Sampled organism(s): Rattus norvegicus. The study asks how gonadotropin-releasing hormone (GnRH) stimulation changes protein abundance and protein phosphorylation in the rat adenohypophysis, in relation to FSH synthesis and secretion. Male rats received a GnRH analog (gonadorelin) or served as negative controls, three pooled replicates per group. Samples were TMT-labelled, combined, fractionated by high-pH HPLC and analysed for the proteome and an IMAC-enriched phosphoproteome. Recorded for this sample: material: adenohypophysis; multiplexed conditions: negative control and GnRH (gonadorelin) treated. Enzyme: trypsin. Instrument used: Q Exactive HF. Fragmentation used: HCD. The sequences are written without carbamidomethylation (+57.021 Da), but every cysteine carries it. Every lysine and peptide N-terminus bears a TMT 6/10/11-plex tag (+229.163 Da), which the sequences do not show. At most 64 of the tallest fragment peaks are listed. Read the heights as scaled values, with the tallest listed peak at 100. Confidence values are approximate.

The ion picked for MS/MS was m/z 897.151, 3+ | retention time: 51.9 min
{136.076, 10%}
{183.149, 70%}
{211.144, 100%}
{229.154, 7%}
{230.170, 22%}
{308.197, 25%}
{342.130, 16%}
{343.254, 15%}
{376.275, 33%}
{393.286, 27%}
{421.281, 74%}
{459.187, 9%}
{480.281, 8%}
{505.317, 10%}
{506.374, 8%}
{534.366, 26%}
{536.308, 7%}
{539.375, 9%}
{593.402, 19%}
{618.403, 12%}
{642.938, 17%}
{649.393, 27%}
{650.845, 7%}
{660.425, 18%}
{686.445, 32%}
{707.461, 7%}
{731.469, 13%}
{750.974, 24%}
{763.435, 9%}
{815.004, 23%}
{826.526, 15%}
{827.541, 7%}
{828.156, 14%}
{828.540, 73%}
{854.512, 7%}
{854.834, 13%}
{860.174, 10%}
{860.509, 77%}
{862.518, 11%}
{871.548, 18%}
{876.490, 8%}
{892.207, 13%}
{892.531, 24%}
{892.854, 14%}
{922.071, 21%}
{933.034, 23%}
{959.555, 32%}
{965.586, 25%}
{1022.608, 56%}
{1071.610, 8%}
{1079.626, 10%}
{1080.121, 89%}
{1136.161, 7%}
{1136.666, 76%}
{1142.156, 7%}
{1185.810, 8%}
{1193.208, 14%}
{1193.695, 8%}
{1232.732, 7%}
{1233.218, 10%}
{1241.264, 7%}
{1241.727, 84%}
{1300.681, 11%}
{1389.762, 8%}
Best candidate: IPVFPDYTLNPEDPMAGNIK (confidence 0.90)
Intensity explained: 15%
Backbone bonds with an ion: 8 of 19
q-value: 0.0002
Protein match: Laminin subunit alpha 3 (Lama3, A0A1B0GWM3)
Protein positions: 466-485
Measured neutral mass: 2688.431 Da
Marked peaks:
376.275  y1
660.425  y4
731.469  y5
959.555  y7
480.281  y7^2
1300.681  y10
650.845  y10^2
343.254  b1
539.375  b3
686.445  b4
1389.762  b10
136.076  imm(Y)
230.170  whole tag